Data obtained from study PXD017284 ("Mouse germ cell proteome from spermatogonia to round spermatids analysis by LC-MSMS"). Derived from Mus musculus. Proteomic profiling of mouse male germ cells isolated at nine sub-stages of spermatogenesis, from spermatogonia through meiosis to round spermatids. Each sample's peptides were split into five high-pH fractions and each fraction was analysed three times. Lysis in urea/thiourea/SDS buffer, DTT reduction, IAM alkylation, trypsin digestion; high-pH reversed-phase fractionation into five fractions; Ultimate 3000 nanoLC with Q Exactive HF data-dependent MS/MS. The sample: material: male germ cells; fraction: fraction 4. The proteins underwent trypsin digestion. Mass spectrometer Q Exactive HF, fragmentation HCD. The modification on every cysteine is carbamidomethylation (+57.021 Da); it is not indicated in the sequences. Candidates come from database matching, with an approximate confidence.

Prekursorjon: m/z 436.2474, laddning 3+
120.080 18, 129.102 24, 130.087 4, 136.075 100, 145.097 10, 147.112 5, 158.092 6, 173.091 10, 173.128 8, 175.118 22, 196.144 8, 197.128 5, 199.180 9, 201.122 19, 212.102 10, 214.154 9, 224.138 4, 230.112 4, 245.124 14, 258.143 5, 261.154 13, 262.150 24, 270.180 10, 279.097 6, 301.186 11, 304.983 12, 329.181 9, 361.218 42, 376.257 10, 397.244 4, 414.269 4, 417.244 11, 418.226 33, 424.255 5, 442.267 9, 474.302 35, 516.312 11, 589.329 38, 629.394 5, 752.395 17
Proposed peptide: ATGVLLYDLVSR
Certainty: high
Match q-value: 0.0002; Protein match: Glutamine--tRNA ligase (Qars1, Q8BML9); Position in protein: 51-62
Assigned peaks: y1 175.12 | y2 262.15 | y3 361.22 | y4 474.30 | y5 589.33 | y6 752.40 | b2 173.09 | b3 230.11 | b4 329.18 | b5 442.27 | y1-NH3 158.09 | y2-NH3 245.12 | b3-H2O 212.10 | b5-H2O 424.26 | a2 145.10 | a4 301.19 | a5 414.27 | int(TGV) 258.14 | int(GVL) 270.18 | int(YD) 279.10 | imm. Y 136.08